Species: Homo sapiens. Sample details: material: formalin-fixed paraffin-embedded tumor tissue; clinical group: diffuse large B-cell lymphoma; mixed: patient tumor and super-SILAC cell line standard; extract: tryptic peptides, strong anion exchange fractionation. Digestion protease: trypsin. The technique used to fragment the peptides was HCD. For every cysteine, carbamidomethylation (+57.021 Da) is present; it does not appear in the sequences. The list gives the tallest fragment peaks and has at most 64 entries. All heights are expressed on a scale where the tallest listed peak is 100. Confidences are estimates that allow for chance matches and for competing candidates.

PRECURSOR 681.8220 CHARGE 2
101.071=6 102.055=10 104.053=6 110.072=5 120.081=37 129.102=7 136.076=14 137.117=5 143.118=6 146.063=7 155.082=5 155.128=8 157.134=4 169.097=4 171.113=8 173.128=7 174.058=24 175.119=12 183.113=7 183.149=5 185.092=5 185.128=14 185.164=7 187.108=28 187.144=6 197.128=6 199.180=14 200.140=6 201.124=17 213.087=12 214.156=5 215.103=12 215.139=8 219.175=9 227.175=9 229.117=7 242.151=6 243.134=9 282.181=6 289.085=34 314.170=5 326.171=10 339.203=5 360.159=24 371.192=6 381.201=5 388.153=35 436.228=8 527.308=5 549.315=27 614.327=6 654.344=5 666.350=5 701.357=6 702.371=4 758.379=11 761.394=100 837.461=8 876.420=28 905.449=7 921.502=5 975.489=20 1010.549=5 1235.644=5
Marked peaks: 175.119 [y1 +R] | 436.228 [y3 +FN] | 549.315 [y4 +I] | 761.394 [y6 +PD] | 381.201 [y6++] | 876.420 [y7 +D] | 975.489 [y8 +V] | 174.058 [b1 +[+42.0106]-M] | 289.085 [b2 +D] | 388.153 [b3 +V] | 146.063 [a1] | 360.159 [a3] | 185.092 [int(DP-CO)] | 187.108 [int(DV-CO)] | 201.124 [int(DI-CO)] | 213.087 [int(DP)] | 215.103 [int(DV)] | 229.117 [int(DI)] | 314.170 [int(DVV)] | 326.171 [int(PDI)] | 104.053 [imm. M] | 120.081 [imm. F]
Sequence: [+42.0106]-MDVVDPDIFNR (confidence 99%)
Taxon: Homo sapiens; Precursor neutral mass: 1361.629 Da